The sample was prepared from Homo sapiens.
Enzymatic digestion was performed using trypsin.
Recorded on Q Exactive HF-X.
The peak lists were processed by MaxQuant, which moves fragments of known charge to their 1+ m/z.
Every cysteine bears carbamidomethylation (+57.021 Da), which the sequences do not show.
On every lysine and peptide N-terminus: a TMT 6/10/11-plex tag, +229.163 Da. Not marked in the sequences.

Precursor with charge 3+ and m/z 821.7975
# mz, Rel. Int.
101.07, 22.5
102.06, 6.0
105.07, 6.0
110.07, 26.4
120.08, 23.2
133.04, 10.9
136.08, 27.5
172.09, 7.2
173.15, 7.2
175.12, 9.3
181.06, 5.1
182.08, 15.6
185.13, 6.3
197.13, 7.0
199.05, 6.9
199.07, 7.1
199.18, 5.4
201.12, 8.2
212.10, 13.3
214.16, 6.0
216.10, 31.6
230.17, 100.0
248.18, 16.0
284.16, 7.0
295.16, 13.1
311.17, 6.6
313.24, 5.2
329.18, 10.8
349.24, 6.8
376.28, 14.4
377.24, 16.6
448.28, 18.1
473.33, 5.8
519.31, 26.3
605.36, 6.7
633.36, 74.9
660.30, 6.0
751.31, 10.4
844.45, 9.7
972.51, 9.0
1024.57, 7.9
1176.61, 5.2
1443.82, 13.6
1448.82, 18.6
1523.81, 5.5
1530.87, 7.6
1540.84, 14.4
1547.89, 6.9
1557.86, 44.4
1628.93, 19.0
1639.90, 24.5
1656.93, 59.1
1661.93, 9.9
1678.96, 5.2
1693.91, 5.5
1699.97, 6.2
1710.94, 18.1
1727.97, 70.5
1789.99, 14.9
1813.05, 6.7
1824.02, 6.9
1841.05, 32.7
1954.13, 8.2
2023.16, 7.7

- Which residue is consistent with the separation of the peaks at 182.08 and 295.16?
  A gap of 113.08 fits leucine or isoleucine (L/I), residue mass 113.08.

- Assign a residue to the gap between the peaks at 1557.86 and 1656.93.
  gap=99.07; residue=valine (V); residue mass=99.07

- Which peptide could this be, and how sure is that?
  FAANPNQNKNVALLSQLY
Assignment confidence: high, 99%
Alternatives: none

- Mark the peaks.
  101.07 [Q immonium], 120.08 [F immonium], 136.08 [Y immonium], 182.08 [y1], 185.13 [internal AL], 201.12 [internal LS], 212.10 [internal NP], 216.10 [internal SQ], 230.17 [intact tag], 295.16 [y2], 311.17 [internal LSQ-18], 329.18 [internal LSQ], 349.24 [a1], 377.24 [b1], 448.28 [b2], 519.31 [b3], 605.36 [a4], 633.36 [b4], 844.45 [b6], 972.51 [b7], 1443.82 [b9], 1540.84 [b10-17], 1557.86 [b10], 1628.93 [a11], 1639.90 [b11-17], 1656.93 [b11], 1699.97 [a12], 1710.94 [b12-17], 1727.97 [b12], 1813.05 [a13], 1824.02 [b13-17], 1841.05 [b13], 1954.13 [b14], 2023.16 [b15-18]

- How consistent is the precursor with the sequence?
  +0.8 ppm, based on a calculated m/z of 821.7969.

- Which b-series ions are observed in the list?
  b1, b2, b3, b4, b6, b7, b9, b10, b11, b12, b13 and b14.

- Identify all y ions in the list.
  y1 and y2.

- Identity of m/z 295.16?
  It is y2 at m/z 295.16: the last 2 residues (LY), charge 1+.